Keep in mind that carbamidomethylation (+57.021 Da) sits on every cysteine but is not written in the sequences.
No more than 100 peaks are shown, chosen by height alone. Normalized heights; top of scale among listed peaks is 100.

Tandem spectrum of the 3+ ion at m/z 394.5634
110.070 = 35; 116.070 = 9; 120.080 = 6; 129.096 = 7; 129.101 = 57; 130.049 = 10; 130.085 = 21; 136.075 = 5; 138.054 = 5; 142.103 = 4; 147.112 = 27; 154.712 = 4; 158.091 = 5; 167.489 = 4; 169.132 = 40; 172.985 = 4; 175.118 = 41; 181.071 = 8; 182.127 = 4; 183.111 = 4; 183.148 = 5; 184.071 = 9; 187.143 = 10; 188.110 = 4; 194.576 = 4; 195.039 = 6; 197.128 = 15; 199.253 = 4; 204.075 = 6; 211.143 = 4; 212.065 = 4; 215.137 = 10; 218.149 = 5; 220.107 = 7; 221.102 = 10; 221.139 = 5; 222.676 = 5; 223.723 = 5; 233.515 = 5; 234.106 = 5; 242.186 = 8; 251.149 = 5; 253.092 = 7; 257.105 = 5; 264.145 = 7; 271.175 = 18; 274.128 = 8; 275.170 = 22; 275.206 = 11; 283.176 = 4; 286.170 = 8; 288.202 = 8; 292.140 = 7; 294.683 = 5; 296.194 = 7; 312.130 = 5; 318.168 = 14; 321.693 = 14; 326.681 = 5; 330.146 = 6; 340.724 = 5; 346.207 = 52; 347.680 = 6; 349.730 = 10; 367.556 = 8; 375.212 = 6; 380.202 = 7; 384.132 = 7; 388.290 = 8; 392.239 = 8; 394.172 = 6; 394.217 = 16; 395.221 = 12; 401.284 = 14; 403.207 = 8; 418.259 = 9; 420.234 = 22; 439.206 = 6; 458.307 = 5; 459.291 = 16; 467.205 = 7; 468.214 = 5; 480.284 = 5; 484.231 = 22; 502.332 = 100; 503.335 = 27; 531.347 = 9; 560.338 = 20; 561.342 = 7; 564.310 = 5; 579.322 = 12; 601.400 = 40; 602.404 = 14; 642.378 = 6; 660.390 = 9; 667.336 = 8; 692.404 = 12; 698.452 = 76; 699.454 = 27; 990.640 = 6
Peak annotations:
175.118 y1+
288.202 y2+
401.284 y3+
502.332 y4+
601.400 y5+
698.452 y6+
349.730 y6++
418.259 y7++
484.231 b4+
158.091 y1-NH3+
271.175 y2-NH3+
340.724 y6-H2O++
182.127 b2-H2O+
183.111 b2-NH3+
283.176 b3-CH4SO+
330.146 b3-NH3+
420.234 b4-CH4SO+
467.205 b4-NH3+
234.106 b4-NH3++
110.070 imm. H
503.335 y4+ isotope
602.404 y5+ isotope
699.454 y6+ isotope
Candidate: KAM[Oxidation]HPVTILR
Estimated confidence: 0.99
Elemental formula: C52H92N16O13S
Calculated monoisotopic mass: 1180.6750 Da
Precursor mass error: -5.6 ppm
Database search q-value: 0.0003
Protein match: D-lactate dehydrogenase (Cytochrome) (Fjoh_4811, A5FAF2)
Location: 958-967

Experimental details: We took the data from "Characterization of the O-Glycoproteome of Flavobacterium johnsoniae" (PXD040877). The biological source of the sample is Flavobacterium johnsoniae UW101. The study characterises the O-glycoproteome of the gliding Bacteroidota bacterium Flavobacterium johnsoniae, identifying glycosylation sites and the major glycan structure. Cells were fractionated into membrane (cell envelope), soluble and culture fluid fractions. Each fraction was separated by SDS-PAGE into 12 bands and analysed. Cells fractionated into membrane, soluble and culture fluid; SDS-PAGE, 12 gel bands excised, in-gel trypsin digestion; label-free LC-MS/MS on Orbitrap Fusion Lumos. Sample details: strain: UW101; material: soluble fraction; extract: SDS-PAGE gel bands, trypsin digest. Proteolysis: trypsin. Instrument of acquisition: Orbitrap Fusion Lumos.